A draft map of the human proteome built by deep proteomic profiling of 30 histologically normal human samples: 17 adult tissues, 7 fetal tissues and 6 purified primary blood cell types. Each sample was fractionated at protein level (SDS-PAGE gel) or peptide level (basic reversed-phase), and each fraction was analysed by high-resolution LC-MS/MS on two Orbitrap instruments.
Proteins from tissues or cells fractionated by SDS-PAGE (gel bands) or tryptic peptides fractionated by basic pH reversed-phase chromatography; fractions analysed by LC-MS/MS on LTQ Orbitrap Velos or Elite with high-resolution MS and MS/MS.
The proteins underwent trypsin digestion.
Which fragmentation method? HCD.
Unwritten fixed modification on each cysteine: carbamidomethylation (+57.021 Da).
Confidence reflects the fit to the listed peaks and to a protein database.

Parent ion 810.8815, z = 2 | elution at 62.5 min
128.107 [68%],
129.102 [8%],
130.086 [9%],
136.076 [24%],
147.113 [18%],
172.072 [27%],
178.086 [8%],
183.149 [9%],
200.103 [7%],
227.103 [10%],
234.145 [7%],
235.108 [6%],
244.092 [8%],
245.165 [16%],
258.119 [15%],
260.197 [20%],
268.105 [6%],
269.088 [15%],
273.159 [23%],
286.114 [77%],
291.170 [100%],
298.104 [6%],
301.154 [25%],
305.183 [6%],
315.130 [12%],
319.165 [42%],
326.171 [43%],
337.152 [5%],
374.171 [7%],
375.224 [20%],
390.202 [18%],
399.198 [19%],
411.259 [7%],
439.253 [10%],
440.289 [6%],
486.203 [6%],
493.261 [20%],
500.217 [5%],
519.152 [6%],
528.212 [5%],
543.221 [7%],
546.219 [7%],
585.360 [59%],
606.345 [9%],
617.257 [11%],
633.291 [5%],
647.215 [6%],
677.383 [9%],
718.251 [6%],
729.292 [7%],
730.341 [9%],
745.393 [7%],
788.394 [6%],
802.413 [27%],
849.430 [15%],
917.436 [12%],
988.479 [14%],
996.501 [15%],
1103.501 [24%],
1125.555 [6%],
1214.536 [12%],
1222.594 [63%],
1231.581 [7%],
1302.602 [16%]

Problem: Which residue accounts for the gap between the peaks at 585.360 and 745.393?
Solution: Observed difference: 160.033. Matching residue: cysteine (C) with carbamidomethylation. Residue mass: 160.031.

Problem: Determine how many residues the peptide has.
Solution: Peptide length = 14 residues.

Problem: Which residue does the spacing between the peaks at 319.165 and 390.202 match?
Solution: Gap of 71.037 observed, consistent with residue mass 71.037 for alanine (A).

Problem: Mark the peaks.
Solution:
147.113	y1 +K
260.197	y2 +I
375.224	y3 +D
585.360	y5 +PI
745.393	y6 +C
802.413	y7 +G
917.436	y8 +D
988.479	y9 +A
1103.501	y10 +D
1302.602	y12 +AQ
319.165	b2 +[+42.0106]-LY
390.202	b3 +A
633.291	b5 +QD
129.102	y1-H2O
130.086	y1-NH3
1214.536	y11-NH3
301.154	b2-H2O
128.107	a1
291.170	a2
200.103	internal AQ
235.108	internal YA
244.092	internal QD
315.130	internal AQD
326.171	internal PID
439.253	internal PIDI
486.203	internal CPID
136.076	immonium Y

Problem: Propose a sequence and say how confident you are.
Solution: [+42.0106]-LYAQDADGCPIDIK
Reliability: 0.99

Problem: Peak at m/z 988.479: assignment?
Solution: The peak at m/z 988.479 comes from y9, that is, the last 9 residues (ADGCPIDIK), charge 1+.